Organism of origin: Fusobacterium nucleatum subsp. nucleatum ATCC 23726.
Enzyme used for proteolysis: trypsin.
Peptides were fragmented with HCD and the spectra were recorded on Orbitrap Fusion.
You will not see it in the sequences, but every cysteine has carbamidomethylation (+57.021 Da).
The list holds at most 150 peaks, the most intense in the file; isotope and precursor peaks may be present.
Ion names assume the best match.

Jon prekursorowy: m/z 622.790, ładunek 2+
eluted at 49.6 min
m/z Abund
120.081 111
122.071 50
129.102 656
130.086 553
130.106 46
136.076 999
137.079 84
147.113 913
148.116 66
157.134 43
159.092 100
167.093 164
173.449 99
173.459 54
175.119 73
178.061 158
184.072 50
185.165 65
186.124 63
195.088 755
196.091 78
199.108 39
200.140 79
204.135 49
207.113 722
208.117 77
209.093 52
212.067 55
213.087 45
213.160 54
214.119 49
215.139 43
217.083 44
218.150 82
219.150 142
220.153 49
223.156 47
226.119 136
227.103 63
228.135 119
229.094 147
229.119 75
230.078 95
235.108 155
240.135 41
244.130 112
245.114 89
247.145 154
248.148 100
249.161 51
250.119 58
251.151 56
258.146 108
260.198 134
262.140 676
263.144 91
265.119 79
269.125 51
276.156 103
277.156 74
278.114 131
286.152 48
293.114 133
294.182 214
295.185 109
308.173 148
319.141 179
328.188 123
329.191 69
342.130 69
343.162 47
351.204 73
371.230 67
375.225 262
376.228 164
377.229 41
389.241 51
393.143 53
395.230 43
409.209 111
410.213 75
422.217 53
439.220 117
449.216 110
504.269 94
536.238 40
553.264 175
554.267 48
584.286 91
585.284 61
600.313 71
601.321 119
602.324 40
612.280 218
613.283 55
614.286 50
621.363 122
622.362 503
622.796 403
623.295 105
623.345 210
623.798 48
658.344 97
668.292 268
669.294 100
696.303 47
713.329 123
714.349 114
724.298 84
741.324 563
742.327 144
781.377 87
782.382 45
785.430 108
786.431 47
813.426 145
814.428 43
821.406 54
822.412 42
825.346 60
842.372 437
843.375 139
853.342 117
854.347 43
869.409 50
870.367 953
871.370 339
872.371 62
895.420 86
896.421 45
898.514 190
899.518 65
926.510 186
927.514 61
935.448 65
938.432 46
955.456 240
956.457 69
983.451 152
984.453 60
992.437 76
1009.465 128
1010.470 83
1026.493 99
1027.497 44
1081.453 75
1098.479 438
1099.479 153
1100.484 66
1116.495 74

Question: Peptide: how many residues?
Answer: The peptide has 9 residues.

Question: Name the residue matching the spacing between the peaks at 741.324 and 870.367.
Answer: Gap 129.043: glutamate (E), residue mass 129.043.

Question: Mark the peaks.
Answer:
y1-H2O 129.10
y1-NH3 130.09
y1-H2O M+1 130.11
imm. Y 136.08
imm. Y M+1 137.08
y1 147.11
y1 M+1 148.12
y2-H2O 244.13
y2-NH3 245.11
y2 262.14
y2 M+1 263.14
b2-NH3 269.13
b2 286.15
y3 375.23
b3 449.22
y4 504.27
a4 584.29
b4 612.28
b4 M+1 613.28
parent++ 622.80
parent++ M+1 623.30
parent++ M+2 623.80
a5 713.33
b5-NH3 724.30
b5 741.32
b5 M+1 742.33
a6 842.37
a6 M+1 843.38
b6-NH3 853.34
b6-NH3 M+1 854.35
b6 870.37
b6 M+1 871.37
b6 M+2 872.37
a7 955.46
a7 M+1 956.46
b7 983.45
b7 M+1 984.45
b8-NH3 1081.45
b8 1098.48
b8 M+1 1099.48
b8 M+2 1100.48

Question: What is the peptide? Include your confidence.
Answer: REYYEELDK
Reliability: 0.90
Other possibilities: nothing close

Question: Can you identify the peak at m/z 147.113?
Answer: The annotation at m/z 147.113 is y1, which stands for the last residue (K), charge 1+.

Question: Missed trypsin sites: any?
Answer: 1 missed: after R1.

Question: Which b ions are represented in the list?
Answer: b2, b3, b4, b5, b6, b7 and b8.

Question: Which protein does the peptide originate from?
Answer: Lipoprotein (HMPREF0397_1641, D5REK6), residues 42 to 50.